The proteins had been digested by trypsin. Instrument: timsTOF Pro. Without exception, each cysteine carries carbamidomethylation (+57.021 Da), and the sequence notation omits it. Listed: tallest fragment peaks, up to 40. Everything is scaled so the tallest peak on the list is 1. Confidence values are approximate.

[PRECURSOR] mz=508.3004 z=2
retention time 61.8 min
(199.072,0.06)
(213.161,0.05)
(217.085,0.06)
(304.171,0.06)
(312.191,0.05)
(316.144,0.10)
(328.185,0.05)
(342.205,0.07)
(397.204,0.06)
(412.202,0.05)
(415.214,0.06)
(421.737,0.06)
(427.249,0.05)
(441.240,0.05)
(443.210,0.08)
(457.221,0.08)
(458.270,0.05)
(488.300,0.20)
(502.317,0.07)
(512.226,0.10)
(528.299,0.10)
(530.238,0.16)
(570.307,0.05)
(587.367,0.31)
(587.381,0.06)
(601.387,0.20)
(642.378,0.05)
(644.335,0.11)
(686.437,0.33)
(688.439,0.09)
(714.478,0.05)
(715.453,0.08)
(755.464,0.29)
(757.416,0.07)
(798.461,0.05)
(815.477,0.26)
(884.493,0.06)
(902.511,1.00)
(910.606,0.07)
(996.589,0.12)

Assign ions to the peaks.
y8 at 902.51 | y6 at 686.44 | y5 at 587.37 | y7 at 815.48 | y4 at 488.30 | b5 at 528.30 | internal EVVD at 443.21 | internal SEVV at 415.21 | y8-H2O at 884.49 | internal EVV at 328.19 | internal VVDL at 427.25 | y7-NH3 at 798.46

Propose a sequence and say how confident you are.
ISEVVDLLK - 0.99

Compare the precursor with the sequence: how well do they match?
A theoretical m/z of 508.3053 puts the error at -9.7 ppm.

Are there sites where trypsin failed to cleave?
The peptide contains none.

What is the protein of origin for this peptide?
DNA mismatch repair protein (MSH6, A0AAA9SZP1), residues 822 to 830.